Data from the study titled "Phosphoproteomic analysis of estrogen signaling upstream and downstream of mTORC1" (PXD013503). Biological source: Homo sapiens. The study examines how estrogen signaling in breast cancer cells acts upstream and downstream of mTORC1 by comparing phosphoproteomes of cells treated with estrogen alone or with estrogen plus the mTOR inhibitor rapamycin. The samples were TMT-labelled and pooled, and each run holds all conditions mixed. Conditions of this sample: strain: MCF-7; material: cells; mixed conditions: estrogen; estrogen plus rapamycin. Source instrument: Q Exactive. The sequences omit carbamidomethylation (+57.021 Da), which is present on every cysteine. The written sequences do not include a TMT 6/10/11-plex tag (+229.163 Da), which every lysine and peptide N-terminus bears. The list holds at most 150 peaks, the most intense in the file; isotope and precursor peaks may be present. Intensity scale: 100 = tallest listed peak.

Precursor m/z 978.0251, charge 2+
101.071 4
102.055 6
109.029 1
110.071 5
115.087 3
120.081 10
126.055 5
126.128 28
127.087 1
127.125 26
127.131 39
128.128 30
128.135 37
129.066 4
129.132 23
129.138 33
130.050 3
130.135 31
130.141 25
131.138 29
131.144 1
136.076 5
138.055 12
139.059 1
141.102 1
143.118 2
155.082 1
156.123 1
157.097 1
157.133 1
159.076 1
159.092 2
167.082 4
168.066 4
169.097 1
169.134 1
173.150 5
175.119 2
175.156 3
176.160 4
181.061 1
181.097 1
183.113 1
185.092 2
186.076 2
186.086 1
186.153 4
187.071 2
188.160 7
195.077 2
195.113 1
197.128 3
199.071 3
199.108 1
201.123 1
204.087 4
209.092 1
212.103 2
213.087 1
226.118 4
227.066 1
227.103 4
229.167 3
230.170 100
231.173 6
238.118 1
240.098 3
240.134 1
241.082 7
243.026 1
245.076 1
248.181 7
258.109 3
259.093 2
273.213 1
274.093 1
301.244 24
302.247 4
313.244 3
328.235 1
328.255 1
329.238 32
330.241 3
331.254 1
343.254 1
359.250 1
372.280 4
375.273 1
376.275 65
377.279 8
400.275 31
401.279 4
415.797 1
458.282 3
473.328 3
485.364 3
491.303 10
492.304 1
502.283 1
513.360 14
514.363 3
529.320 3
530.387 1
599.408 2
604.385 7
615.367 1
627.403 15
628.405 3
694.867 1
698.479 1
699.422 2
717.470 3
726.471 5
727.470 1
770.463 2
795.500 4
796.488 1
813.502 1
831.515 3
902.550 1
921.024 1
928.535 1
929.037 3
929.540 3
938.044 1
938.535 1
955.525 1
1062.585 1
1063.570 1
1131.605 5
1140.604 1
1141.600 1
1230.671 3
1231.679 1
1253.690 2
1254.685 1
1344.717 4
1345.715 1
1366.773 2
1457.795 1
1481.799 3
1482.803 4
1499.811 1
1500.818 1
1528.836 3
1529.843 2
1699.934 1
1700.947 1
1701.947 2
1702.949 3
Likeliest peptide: VALNVS[+79.9663]CANLLDK (prob. 0.99)
Cleavages seen: 12 of 12; Protein match: Copine-3 (CPNE3, O75131); Measured neutral mass: 1954.036 Da
Annotation: y1 (376.275), y2 (491.303), y3 (604.385), y4 (717.470), y5 (831.515), y6 (902.550), y7 (1062.585), b1 (329.238), b2 (400.275), b3 (513.360), b4 (627.403), b5 (726.471), y1-NH3 (359.250), y5-H2O (813.502), y8-H3PO4 (1131.605), y9-H3PO4 (1230.671), y10-H3PO4 (1344.717), y11-H3PO4 (1457.795), y12-H3PO4 (1528.836), b6-H3PO4 (795.500), b7-H3PO4 (955.525), b9-H3PO4 (1140.604), b10-H3PO4 (1253.690), b11-H3PO4 (1366.773), b12-H3PO4 (1481.799), a1 (301.244), a2 (372.280), a3 (485.364), a4 (599.408), a5 (698.479), p-H3PO4²⁺ (929.037), internal AN (186.086), tag ion (230.170), reporter (126.128), reporter (127.125), reporter (127.131), reporter (128.128), reporter (128.135), reporter (129.132), reporter (129.138), reporter (130.135), reporter (130.141), reporter (131.138), reporter (131.144), tag ion+i (231.173), a1+i (302.247), b1+i (330.241), y1+i (377.279), b2+i (401.279), y2+i (492.304), b3+i (514.363), b4+i (628.405), b5+i (727.470), p-H3PO4²⁺+i (929.540), y7+i (1063.570), b9-H3PO4+i (1141.600), y9-H3PO4+i (1231.679), b10-H3PO4+i (1254.685), y10-H3PO4+i (1345.715), b12-H3PO4+i (1482.803), y12-H3PO4+i (1529.843)